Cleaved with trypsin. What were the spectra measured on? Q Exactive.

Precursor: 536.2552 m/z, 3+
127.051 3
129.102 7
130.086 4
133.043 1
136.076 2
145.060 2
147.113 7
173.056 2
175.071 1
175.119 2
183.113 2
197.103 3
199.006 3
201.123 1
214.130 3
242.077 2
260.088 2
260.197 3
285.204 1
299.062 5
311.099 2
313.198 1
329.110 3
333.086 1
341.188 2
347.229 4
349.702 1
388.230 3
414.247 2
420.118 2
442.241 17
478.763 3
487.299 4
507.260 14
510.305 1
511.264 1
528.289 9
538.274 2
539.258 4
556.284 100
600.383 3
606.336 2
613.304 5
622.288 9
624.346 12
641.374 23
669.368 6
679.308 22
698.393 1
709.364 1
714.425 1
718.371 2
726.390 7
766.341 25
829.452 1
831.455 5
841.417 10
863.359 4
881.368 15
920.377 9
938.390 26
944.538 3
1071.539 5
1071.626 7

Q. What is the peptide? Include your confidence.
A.
#1 GRVENIGDSGDC(cam)SIK: 99%

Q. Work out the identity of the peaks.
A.
  127.051 SG-H2O internal
  129.102 y1-H2O
  130.086 y1-NH3
  133.043 imm. C(cam)
  145.060 SG internal
  147.113 y1
  173.056 GD internal
  183.113 SI-H2O internal
  197.103 b2-NH3
  201.123 SI internal
  214.130 b2
  242.077 GDS-H2O internal
  260.088 GDS internal
  260.197 y2
  285.204 a3
  313.198 b3
  333.086 GDC(cam) internal
  347.229 y3
  414.247 a4
  420.118 SGDC(cam) internal
  442.241 b4
  507.260 y4
  528.289 a5
  538.274 b5-H2O
  539.258 b5-NH3
  556.284 b5
  622.288 y5
  641.374 a6
  669.368 b6
  679.308 y6
  698.393 a7
  709.364 b7-NH3
  726.390 b7
  766.341 y7
  841.417 b8
  863.359 y8-H2O
  881.368 y8
  920.377 y9-H2O
  938.390 y9
Probably co-isolated: ENDNIVVNR, charge 2, m/z 536.77; its peaks: y1 175.119, y3 388.230, y4 487.299, y5 600.383, y6 714.425, y7 829.452